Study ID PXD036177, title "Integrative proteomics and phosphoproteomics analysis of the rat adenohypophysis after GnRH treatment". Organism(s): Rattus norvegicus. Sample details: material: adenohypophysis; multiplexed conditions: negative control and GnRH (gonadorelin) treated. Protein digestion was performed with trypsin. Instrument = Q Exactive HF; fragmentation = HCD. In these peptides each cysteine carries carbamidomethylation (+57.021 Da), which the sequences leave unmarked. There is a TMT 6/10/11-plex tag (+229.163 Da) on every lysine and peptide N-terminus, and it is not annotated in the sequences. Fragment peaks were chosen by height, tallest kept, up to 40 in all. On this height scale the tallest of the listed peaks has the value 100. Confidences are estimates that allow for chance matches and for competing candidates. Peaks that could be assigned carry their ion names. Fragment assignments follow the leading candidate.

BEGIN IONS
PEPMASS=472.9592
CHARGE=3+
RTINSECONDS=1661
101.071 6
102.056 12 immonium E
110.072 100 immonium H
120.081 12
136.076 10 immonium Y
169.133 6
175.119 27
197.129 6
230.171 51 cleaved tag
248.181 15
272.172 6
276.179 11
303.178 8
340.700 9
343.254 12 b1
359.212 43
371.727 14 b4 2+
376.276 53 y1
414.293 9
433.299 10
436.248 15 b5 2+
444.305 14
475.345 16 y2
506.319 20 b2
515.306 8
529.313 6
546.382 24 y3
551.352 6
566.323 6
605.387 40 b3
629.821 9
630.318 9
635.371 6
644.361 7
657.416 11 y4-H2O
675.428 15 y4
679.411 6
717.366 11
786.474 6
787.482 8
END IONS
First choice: LYVHEAVK (confidence 0.99)
Mods: only the fixed ones
Elemental formula: C61[13C]8H111N13[15N]2O16
Share of listed intensity explained: 59%
Backbone bonds with an ion: 7 of 7
Observed mass: 1415.856 Da